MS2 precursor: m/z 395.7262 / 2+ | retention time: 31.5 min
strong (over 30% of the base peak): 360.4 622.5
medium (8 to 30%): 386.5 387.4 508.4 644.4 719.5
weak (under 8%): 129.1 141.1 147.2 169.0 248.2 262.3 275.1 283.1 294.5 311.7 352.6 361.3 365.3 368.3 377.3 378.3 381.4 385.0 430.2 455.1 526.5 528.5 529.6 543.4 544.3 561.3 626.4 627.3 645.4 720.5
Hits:
- APNFLTK (confidence 99%)
Modifications: none
Calculated mass: 789.4385 Da
Error: -0.8 ppm
Cleavages seen: 6 of 6
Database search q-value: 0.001
Order not shown by the fragments: none
Annotation: y1+ = 147.2; y2+ = 248.2; y3+ = 361.3; y4+ = 508.4; y5+ = 622.5; y5++ = 311.7; y6+ = 719.5; y6++ = 360.4; b2+ = 169.0; b3+ = 283.1; b5+ = 543.4; b6+ = 644.4; b6-NH3+ = 627.3; a2+ = 141.1; parent-H2O++ = 386.5; b5+ M+1 = 544.3; b6+ M+1 = 645.4; y6+ M+1 = 720.5

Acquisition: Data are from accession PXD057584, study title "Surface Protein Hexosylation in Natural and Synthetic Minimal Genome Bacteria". The study's record names Mycoplasmoides genitalium G37 and Mycoplasma mycoides subsp. capri str. GM12. Sample conditions: strain: JCVI-Syn3A; material: membrane-enriched cell fraction; genotype: synthetic minimal genome; medium: SP4 medium with 3 mg/mL maltose; time: stationary phase; extract: trypsin/Lys-C digest, C18 cleanup. Digestion enzyme: trypsin. MS instrument: LTQ Orbitrap Velos Pro. Low-resolution MS/MS; allow 0.5 m/z on fragment masses.